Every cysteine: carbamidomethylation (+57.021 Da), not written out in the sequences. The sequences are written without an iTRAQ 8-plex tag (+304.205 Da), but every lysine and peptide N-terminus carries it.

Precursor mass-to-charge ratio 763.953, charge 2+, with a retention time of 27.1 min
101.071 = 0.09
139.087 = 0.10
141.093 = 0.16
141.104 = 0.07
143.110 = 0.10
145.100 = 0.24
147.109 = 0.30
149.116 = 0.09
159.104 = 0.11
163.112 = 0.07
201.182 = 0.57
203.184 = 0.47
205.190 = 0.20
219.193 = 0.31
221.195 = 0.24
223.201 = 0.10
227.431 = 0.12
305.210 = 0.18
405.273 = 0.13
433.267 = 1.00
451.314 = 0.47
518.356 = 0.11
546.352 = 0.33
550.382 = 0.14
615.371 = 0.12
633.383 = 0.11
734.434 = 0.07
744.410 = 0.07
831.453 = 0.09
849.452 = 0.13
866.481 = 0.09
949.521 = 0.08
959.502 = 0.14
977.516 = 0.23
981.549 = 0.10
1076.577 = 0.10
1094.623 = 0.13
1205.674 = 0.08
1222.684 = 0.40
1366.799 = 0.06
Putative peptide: QLSESQVK
Match probability: 99%
PTMs: only the fixed ones
Elemental formula: C52[13C]14H115N17[15N]2O21
Calculated monoisotopic mass: 1525.8925 Da
Bonds covered: 6 of 7
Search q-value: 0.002
Stretches of unproven order: E4-S5
Peak identities: 101.071 [Q immonium]; 305.210 [cleaved tag]; 405.273 [a1]; 433.267 [b1]; 451.314 [y1]; 518.356 [a2]; 546.352 [b2]; 550.382 [y2]; 615.371 [b3-H2O]; 633.383 [b3]; 744.410 [b4-H2O]; 831.453 [b5-H2O]; 849.452 [b5]; 949.521 [a6]; 959.502 [b6-H2O]; 977.516 [b6]; 981.549 [y6]; 1076.577 [b7]; 1094.623 [y7]

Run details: Sample source (organism): Capra hircus. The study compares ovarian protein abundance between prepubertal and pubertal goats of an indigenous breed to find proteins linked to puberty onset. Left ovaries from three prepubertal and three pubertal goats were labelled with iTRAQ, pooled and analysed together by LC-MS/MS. Sample details: strain: Anhui white goat; material: ovary; itraq mix: prepubertal and pubertal ovaries. Digestion enzyme: trypsin. Acquisition instrument: Q Exactive HF.